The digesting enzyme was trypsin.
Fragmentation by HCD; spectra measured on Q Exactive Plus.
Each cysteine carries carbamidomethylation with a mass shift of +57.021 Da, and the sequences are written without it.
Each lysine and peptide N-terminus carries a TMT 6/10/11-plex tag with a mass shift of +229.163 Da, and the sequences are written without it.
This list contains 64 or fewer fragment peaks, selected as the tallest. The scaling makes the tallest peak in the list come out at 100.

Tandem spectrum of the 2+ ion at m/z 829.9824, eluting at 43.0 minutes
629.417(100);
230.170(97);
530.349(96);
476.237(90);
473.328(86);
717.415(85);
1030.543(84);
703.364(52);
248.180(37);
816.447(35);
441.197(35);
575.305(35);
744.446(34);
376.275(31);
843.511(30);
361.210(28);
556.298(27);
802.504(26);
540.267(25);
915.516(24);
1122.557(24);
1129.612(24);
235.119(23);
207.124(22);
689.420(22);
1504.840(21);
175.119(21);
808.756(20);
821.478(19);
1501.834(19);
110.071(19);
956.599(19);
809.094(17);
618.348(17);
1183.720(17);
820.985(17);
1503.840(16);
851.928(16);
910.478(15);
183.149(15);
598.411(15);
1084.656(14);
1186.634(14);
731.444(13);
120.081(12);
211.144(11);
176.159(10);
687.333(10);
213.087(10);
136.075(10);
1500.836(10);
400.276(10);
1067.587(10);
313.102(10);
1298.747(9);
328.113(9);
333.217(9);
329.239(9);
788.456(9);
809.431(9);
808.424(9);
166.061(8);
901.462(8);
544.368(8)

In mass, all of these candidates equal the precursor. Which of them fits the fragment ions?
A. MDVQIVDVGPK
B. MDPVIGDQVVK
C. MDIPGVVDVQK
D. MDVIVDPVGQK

Answer: A

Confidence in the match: 99%
Peak annotations: 629.417 -> y4; 230.170 -> tag ion; 530.349 -> y3; 476.237 -> b2; 473.328 -> y2; 1030.543 -> b7; 703.364 -> b4; 816.447 -> b5; 575.305 -> b3; 744.446 -> y5; 376.275 -> y1; 843.511 -> y6; 361.210 -> b1; 915.516 -> b6; 1129.612 -> b8; 956.599 -> y7; 1183.720 -> y9; 1084.656 -> y8; 1186.634 -> b9; 1298.747 -> y10; 333.217 -> a1; 788.456 -> a5